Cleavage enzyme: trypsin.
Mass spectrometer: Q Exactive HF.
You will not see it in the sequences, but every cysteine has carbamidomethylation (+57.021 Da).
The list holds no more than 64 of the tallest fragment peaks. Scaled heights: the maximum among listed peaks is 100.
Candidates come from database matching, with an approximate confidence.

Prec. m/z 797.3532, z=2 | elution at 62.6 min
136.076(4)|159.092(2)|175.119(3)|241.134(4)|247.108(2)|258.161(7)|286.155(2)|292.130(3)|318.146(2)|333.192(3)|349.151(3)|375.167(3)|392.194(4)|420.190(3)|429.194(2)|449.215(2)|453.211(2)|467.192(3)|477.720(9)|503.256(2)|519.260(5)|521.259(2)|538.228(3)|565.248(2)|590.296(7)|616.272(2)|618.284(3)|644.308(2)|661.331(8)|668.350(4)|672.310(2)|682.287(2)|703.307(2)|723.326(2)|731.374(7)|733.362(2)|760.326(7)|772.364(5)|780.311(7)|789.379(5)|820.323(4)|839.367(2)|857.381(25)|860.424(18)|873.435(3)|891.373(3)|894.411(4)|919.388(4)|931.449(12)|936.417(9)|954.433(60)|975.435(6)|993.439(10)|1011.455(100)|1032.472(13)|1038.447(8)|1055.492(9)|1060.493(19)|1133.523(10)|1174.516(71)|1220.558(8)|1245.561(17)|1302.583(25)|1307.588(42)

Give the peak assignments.
| m/z | ion |
|---|---|
| 175.119 | y1 |
| 453.211 | y3 |
| 616.272 | y4 |
| 703.307 | y5 |
| 760.326 | y6 |
| 857.381 | y7 |
| 429.194 | y7²⁺ |
| 954.433 | y8 |
| 477.720 | y8²⁺ |
| 1011.455 | y9 |
| 1174.516 | y10 |
| 1245.561 | y11 |
| 1302.583 | y12 |
| 292.130 | b3 |
| 349.151 | b4 |
| 420.190 | b5 |
| 839.367 | y7-H2O |
| 936.417 | y8-H2O |
| 993.439 | y9-H2O |
| 565.248 | b6-H2O |
| 392.194 | a5 |
| 318.146 | internal-YGP |
| 136.076 | imm. Y |

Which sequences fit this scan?
GAYGAYGPPGSYYDR [firm]